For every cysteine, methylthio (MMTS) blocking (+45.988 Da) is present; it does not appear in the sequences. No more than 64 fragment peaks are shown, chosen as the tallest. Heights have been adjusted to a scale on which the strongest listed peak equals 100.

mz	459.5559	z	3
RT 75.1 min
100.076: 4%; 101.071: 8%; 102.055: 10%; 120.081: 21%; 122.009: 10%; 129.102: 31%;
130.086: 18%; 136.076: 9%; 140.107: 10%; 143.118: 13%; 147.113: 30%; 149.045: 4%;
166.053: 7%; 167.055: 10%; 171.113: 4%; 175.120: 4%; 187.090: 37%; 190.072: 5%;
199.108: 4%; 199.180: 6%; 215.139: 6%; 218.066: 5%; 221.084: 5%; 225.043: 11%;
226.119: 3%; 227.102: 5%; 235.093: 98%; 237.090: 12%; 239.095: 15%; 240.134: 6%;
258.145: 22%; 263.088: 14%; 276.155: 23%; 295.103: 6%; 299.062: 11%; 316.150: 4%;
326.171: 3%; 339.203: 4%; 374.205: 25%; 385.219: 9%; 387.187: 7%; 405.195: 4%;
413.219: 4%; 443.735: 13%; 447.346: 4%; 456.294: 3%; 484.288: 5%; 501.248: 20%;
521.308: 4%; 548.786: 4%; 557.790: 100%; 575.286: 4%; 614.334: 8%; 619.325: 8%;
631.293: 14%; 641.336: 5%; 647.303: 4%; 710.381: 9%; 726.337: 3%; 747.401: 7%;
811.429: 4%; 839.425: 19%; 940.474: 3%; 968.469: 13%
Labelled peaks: y1+ at 147.11, y2+ at 276.16, y3+ at 405.20, y5+ at 631.29, y5++ at 316.15, y7++ at 443.74, y8++ at 501.25, y9++ at 557.79, y10++ at 614.33, b2+ at 263.09, b5+ at 647.30, y1-H2O+ at 129.10, y1-NH3+ at 130.09, y2-H2O+ at 258.15, y3-H2O+ at 387.19, y9-H2O++ at 548.79, a1+ at 122.01, a2+ at 235.09, internal-PE-CO at 199.11, internal-PE at 227.10, internal-VPE at 326.17, internal-LDR at 385.22, internal-LDRV at 484.29, imm E at 102.06
Ranking:
1) CLLDRVPEEEK	99%
Modified residues: only the fixed ones; Theoretical neutral mass: 1375.6476 Da; Cleavages seen: 9 of 10; Taxon: Homo sapiens; Precursor neutral mass: 1375.646 Da

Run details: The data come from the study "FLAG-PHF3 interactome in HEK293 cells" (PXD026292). The analysed material came from Homo sapiens. Conditions of this sample: strain: HEK293T; material: cells (anti-FLAG immunoprecipitate); time: 48 h after transfection. Peptides were produced with trypsin as the protease. Note that the data were acquired on Q Exactive with HCD fragmentation.